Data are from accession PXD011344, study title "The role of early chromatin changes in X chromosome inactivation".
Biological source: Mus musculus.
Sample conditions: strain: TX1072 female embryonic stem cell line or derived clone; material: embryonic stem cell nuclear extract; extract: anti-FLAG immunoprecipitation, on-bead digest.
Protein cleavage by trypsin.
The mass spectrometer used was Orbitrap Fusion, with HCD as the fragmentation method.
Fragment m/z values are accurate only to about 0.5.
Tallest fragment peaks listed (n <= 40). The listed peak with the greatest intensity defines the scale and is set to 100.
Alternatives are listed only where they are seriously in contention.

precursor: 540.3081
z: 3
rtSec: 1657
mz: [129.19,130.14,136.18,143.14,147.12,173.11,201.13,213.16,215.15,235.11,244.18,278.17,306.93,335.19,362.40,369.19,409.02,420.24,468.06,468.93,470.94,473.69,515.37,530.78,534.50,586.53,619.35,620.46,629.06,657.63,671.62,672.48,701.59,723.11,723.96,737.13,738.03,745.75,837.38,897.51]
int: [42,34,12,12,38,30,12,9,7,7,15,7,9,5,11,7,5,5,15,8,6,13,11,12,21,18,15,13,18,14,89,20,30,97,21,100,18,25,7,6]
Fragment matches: y1 147.12 | y2 278.17 | y3 335.19 | y12+++ 473.69 | b2 201.13 | b6++ 362.40 | b10++ 586.53 | b12++ 671.62 | b13++ 737.13 | y1-H2O 129.19 | a2 173.11 | precursor-H2O+++ 534.50 | imm Y 136.18
Top hit: SLPLRRPSYTLGMK (prob. 0.85)
Chemical formula: C72H123N21O19S
Theoretical neutral mass: 1617.9025 Da
Precursor error: -0.0 ppm